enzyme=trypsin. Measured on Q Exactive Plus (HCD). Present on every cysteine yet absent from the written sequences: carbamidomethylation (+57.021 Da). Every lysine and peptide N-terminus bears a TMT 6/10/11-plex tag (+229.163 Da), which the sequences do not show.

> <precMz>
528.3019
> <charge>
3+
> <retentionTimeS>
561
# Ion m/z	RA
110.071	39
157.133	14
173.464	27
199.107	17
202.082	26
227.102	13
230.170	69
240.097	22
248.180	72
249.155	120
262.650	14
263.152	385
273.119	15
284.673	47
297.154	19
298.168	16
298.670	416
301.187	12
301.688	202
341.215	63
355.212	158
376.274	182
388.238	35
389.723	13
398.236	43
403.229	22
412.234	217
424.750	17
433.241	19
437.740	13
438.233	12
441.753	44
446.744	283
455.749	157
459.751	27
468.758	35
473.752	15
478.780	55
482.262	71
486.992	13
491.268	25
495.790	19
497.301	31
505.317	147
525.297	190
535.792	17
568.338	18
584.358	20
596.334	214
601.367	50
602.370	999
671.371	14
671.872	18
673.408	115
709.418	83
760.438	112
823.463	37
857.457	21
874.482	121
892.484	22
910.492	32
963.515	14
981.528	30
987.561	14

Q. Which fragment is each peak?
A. 602.370 y(3), 298.670 b(4)^2+, 263.152 b(3)^2+, 446.744 b(7)-18^2+, 412.234 b(6)^2+, 596.334 b(4), 301.688 y(3)^2+, 525.297 b(3), 376.274 y(1), 355.212 b(5)^2+, 455.749 b(7)^2+, 505.317 y(2), 874.482 y(6), 673.408 y(4), 760.438 y(5), 709.418 b(5), 482.262 b(8)-18^2+, 230.170 whole tag, 110.071 imm(H), 823.463 b(6), 388.238 b(2), 910.492 b(7), 497.301 a(3), 981.528 b(8), 202.082 NS internal, 491.268 b(8)^2+, 892.484 b(7)-18, 403.229 b(6)-18^2+, 857.457 y(6)-17, 584.358 y(3)-18, 568.338 a(4), 199.107 PE-28 internal, 273.119 NSA internal, 963.515 b(8)-18, 987.561 y(7), 437.740 y(6)^2+, 227.102 PE internal

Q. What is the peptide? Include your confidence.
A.
1. ASHALNSAPEK, 99%

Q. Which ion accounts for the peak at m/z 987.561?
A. m/z: 987.561 | Ion: y(7) | Description: the last 7 residues (LNSAPEK), charge 1+

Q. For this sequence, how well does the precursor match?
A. m/z calculated: 528.3033. Resulting error: -2.6 ppm.

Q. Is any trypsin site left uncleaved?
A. None.